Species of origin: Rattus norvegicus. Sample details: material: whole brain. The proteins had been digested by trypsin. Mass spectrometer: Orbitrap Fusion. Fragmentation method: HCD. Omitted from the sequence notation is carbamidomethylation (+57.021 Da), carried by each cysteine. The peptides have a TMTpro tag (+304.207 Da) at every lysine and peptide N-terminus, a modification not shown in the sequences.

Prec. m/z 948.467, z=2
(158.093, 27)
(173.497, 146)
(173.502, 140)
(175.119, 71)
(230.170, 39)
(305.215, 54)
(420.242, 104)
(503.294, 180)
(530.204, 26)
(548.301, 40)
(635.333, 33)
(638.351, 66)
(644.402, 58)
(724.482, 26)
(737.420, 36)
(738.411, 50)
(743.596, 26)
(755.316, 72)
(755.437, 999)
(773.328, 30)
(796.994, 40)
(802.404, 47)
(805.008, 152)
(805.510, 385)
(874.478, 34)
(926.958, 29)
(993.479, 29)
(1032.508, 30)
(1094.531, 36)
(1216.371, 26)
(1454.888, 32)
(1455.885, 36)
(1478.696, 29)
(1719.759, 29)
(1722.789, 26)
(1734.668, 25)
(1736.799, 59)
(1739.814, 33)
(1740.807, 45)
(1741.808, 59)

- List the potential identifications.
  DQSTEQTPSDLSQR
Confidence in the match: secure, 99%

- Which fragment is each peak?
  175.119 (y1); 503.294 (y4); 802.404 (y7); 420.242 (b1); 548.301 (b2); 635.333 (b3); 993.479 (b6); 1094.531 (b7); 158.093 (y1-17); 305.215 (tag ion)